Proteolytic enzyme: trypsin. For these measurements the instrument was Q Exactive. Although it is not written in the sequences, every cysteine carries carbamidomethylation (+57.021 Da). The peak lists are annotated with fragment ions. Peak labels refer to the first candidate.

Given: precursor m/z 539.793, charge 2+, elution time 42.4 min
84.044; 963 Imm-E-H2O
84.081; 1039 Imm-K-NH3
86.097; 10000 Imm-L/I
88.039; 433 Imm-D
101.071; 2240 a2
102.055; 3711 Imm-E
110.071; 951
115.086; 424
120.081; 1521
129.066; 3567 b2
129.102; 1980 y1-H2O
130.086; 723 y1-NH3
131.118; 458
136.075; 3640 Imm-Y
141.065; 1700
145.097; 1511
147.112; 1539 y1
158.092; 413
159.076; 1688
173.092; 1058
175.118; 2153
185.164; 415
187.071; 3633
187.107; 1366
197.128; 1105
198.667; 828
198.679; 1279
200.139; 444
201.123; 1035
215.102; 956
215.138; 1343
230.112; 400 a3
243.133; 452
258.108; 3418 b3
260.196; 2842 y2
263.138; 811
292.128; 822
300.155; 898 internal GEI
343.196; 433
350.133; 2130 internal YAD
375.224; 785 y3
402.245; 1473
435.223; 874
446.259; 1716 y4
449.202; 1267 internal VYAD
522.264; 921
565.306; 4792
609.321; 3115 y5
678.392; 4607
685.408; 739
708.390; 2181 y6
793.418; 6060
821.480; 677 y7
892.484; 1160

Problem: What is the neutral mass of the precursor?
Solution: (m/z − 1.00728) × 2 = 1077.571 Da.

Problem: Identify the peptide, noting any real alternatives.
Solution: AGEIVYADIK (0.99)

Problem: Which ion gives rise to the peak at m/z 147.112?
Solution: m/z: 147.112 | Ion: y1 | Description: the last residue (K), charge 1+

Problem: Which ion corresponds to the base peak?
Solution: It is Imm-L/I at m/z 86.097: the immonium ion of leucine or isoleucine.